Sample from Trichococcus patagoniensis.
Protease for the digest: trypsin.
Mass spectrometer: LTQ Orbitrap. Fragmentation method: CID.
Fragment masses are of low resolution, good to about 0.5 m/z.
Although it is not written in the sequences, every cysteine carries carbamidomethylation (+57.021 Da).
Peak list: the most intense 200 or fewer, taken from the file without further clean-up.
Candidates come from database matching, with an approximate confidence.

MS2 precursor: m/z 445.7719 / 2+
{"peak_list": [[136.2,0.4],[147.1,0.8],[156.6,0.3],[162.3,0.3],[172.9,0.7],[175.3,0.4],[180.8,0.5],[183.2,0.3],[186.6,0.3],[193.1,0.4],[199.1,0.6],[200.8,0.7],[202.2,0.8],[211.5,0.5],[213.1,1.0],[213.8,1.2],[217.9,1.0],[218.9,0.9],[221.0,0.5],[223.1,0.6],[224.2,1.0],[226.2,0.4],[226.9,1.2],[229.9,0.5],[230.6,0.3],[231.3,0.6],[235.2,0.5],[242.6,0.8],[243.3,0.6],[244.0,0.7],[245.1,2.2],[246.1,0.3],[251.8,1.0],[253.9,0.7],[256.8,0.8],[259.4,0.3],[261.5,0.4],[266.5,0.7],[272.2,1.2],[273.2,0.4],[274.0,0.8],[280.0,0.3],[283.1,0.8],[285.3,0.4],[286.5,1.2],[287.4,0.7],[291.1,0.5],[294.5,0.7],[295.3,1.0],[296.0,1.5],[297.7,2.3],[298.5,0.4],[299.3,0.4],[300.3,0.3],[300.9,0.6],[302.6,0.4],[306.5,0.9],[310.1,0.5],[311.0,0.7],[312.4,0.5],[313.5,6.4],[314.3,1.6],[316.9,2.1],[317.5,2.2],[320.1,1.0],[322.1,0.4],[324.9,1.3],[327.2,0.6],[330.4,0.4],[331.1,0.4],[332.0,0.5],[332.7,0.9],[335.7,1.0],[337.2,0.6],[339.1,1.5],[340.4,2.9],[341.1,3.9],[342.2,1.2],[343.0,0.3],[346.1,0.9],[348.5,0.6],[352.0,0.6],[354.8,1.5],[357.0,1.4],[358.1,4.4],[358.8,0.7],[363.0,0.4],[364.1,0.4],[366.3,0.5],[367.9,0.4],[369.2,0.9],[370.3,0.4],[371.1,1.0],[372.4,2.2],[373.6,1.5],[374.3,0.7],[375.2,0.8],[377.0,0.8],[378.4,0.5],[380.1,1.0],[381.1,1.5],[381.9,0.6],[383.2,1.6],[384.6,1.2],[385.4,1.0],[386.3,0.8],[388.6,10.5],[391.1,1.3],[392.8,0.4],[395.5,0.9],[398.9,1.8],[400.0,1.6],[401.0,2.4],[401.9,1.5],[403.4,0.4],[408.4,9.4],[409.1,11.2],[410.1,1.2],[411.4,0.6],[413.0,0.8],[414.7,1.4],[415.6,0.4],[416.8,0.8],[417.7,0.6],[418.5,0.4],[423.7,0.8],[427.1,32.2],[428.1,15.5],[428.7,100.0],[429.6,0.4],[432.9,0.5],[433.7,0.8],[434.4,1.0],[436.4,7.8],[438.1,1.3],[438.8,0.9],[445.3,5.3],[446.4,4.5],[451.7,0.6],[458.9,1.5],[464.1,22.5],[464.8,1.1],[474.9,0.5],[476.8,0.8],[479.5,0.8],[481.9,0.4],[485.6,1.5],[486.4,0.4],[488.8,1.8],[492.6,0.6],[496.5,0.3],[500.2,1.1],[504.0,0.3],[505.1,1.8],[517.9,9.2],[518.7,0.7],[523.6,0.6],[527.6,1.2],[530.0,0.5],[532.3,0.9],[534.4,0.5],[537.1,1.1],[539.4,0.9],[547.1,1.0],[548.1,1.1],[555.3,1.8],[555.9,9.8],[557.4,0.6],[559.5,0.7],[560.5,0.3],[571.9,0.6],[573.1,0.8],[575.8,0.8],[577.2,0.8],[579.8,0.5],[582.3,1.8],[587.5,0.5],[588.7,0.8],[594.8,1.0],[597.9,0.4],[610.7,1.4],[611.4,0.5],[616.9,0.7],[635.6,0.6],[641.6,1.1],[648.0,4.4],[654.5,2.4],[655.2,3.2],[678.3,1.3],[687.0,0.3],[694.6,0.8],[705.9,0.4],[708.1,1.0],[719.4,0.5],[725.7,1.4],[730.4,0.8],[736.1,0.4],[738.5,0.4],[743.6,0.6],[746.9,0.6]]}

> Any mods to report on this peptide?
No reportable modification.

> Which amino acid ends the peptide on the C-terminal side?
K, lysine.

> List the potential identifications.
EIALFVAK [confident, 98%]

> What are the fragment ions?
  316.9 y3 +VAK
  464.1 y4 +F
  427.1 b4
  409.1 b4-H2O
  655.2 b6-H2O
  410.1 b4-H2O M+1